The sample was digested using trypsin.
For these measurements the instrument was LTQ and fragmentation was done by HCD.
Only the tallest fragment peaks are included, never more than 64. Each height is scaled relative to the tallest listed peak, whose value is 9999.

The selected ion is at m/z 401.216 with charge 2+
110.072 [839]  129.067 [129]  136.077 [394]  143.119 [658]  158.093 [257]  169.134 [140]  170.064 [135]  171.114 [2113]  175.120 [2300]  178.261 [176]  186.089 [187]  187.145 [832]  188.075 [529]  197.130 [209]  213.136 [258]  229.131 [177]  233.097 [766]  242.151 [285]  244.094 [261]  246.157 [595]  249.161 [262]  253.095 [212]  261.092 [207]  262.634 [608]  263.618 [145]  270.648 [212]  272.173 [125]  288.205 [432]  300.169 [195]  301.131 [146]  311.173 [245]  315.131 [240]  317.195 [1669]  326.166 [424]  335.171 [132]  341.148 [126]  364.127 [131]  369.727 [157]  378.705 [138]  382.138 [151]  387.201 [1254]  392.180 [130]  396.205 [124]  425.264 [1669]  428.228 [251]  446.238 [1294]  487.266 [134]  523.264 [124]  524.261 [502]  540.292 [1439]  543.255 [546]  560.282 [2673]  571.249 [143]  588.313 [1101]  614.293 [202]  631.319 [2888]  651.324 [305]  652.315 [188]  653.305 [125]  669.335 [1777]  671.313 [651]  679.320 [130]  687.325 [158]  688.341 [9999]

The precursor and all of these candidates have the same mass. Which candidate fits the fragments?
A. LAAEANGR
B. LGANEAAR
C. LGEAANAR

LGANEAAR, choice B. For the b and y ions, the match counts are 2 for A, 9 for B and 5 for C.

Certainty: 99%
Peak annotations: {"688.341": "y7", "631.319": "y6", "560.282": "y5", "175.120": "y1", "171.114": "b2", "317.195": "y3", "446.238": "y4", "143.119": "a2", "671.313": "y7-NH3", "246.157": "y2", "543.255": "y5-NH3", "242.151": "b3", "244.094": "internal-NE", "158.093": "y1-NH3", "428.228": "y4-H2O", "315.131": "internal-ANE", "614.293": "y6-NH3", "300.169": "y3-NH3", "186.089": "internal-AN", "229.131": "y2-NH3", "129.067": "internal-GA"}